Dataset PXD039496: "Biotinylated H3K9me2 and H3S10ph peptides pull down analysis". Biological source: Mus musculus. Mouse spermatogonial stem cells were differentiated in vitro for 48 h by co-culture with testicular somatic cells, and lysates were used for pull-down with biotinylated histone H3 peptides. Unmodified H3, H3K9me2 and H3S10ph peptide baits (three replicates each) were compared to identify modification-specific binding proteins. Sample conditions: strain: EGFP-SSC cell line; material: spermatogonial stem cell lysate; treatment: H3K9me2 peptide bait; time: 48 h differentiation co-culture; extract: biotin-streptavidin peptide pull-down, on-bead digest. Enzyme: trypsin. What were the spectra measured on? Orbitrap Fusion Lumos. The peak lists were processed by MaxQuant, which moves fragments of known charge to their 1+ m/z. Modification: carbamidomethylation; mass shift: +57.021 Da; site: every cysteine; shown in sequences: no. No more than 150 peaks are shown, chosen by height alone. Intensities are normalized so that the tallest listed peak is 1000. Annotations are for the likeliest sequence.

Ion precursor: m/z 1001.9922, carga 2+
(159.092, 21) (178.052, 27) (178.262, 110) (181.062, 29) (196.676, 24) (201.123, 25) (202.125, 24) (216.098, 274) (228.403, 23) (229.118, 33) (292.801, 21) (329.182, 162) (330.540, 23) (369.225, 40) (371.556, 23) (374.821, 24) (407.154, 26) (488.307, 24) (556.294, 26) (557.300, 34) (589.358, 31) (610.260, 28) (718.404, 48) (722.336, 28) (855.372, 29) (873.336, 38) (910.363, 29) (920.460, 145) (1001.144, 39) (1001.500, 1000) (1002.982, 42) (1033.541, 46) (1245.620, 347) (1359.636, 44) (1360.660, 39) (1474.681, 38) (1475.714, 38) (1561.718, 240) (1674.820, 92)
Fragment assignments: 488.307 y4; 589.358 y5 +T; 718.404 y6 +E; 920.460 y8 +SD; 1033.541 y9 +I; 1245.620 y11 +PD; 1474.681 y13 +DN; 1561.718 y14 +S; 1674.820 y15 +L; 216.098 b2 +SQ; 329.182 b3 +I; 201.123 internal-LS; 229.118 internal-DI
Candidate peptides:
* SQILSDNPDISDETDIIK, probability 99%
Elemental formula: C84H139N21O35; Mass error: -2.2 ppm; Explained intensity: 45%; Bond coverage: 10 of 17; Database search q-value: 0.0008; Protein: WD repeat and HMG-box DNA-binding protein 1 (Wdhd1, P59328); Residues: 1020-1037; Precursor neutral mass: 2001.970 Da